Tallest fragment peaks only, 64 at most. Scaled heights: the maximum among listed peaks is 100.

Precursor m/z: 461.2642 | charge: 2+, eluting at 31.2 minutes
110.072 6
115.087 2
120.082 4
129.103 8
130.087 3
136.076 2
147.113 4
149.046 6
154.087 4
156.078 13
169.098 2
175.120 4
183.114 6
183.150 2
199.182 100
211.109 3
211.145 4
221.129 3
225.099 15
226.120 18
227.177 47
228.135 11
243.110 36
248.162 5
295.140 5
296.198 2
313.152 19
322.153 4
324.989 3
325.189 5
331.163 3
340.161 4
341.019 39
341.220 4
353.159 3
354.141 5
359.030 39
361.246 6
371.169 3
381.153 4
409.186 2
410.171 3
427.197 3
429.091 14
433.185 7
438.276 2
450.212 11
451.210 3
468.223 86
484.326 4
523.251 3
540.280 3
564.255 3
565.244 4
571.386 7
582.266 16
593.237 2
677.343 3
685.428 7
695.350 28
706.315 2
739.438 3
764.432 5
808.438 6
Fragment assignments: 156.08 = y1 +H | 243.11 = y2 +S | 371.17 = y3 +Q | 468.22 = y4 +P | 582.27 = y5 +N | 695.35 = y6 +L | 808.44 = y7 +L | 227.18 = b2 +IL | 225.10 = y2-H2O | 353.16 = y3-H2O | 354.14 = y3-NH3 | 450.21 = y4-H2O | 564.26 = y5-H2O | 565.24 = y5-NH3 | 677.34 = y6-H2O | 199.18 = a2 | 226.12 = internal PQ | 228.14 = internal LN | 295.14 = internal PQS-H2O | 313.15 = internal PQS | 325.19 = internal LNP | 340.16 = internal NPQ | 341.22 = internal LLN | 427.20 = internal NPQS | 438.28 = internal LLNP | 110.07 = immonium H
First choice: ILLNPQSH
Probability: 99%
Chemical formula: C41H68N12O12
Error: +6.4 ppm
Share of listed intensity explained: 67%
Measured neutral mass: 920.514 Da

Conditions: The sample under study is from Homo sapiens. Fragmented using HCD.